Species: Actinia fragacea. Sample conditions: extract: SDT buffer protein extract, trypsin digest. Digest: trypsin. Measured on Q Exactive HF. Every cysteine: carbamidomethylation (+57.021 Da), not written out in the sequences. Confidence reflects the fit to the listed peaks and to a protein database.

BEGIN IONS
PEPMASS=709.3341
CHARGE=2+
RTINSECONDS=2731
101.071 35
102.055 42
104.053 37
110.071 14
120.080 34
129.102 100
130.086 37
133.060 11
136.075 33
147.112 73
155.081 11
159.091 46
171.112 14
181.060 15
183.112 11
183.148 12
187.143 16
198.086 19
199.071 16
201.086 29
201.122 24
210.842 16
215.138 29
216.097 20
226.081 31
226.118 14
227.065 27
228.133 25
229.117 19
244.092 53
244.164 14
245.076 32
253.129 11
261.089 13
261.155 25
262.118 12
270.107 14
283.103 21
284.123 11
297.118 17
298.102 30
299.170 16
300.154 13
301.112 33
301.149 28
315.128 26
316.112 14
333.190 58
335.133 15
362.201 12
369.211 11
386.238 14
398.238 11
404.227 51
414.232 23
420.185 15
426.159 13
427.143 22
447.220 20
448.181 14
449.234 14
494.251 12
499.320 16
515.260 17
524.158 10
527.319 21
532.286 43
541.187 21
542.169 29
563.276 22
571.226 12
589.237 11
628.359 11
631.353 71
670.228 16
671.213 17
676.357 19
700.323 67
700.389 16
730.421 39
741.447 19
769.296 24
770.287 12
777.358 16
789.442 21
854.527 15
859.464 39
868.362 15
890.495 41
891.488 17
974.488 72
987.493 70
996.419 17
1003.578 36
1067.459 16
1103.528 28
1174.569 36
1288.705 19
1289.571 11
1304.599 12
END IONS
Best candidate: QDAEDEVVQAWK - near certain, 99%
Modified residues: none
Elemental formula: C61H92N16O23
Calculated monoisotopic mass: 1416.6521 Da
Matched intensity: 57%
Cleavages seen: 10 of 11
Ions assigned: y1-H2O = 129.10, y1 = 147.11, y8 = 974.49, y5 = 631.35, precursor-H2O(2+) = 700.32, y2 = 333.19, b2 = 244.09, y3 = 404.23, immonium W = 159.09, y4 = 532.29, immonium E = 102.06, y7 = 859.46, y6 = 730.42, y1-NH3 = 130.09, y10 = 1174.57, a1 = 101.07, int. ED = 245.08, b2-H2O = 226.08, b3-NH3 = 298.10, b5-NH3 = 542.17, int. AE = 201.09, y9 = 1103.53, b2-NH3 = 227.07, b3 = 315.13, int. VQ = 228.13, int. EV-CO = 201.12, b7-H2O = 769.30, b4-NH3 = 427.14, b5-H2O = 541.19, a2 = 216.10, int. EV = 229.12, b3-H2O = 297.12, b6-NH3 = 671.21, b9-H2O = 996.42, y4-NH3 = 515.26, b10-H2O = 1067.46, b6-H2O = 670.23, int. VQA = 299.17, b8-H2O = 868.36, int. DAE = 316.11, b4-H2O = 426.16, b7-NH3 = 770.29, int. VVQA = 398.24